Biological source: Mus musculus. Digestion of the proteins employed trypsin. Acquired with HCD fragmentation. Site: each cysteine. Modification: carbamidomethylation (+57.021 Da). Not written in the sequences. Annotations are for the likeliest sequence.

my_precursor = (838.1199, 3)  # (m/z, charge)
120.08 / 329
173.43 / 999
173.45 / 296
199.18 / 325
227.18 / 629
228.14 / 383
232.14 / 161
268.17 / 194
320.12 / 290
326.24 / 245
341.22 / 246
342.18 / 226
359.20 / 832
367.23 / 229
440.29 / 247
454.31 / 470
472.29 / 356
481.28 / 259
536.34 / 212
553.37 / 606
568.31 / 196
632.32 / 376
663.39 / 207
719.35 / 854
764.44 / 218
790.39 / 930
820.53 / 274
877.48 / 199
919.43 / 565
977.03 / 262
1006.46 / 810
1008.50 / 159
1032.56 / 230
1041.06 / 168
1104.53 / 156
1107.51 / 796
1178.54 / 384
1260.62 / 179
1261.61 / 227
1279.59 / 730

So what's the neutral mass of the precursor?
First m/z − 1.00728, then × 3: 2511.338 Da.

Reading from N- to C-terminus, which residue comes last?
R, arginine.

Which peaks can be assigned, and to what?
y3 +PSR at 359.20 | y4 +L at 472.29 | y5 +C at 632.32 | y6 +S at 719.35 | y7 +A at 790.39 | y8 +E at 919.43 | y9 +S at 1006.46 | y10 +T at 1107.51 | y11 +A at 1178.54 | y12 +T at 1279.59 | b2 +LL at 227.18 | b3 +V at 326.24 | b4 +Q at 454.31 | b5 +V at 553.37 | b8 +PGL at 820.53 | y3-NH3 at 342.18 | y4-NH3++ at 228.14 | y12-H2O at 1261.61 | b5-NH3 at 536.34 | a2 at 199.18 | int. PGL at 268.17 | int. LVQ at 341.22 | int. VPGL at 367.23 | int. LVQV at 440.29 | int. PGLVN at 481.28 | int. PGLVNS at 568.31

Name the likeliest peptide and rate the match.
LLVQVPGLVNSITATSEASCLPSR
Confidence: 99%
Competing matches: n/a

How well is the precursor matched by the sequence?
Calculated m/z: 838.1195; error: +0.5 ppm.

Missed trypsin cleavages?
No missed cleavages.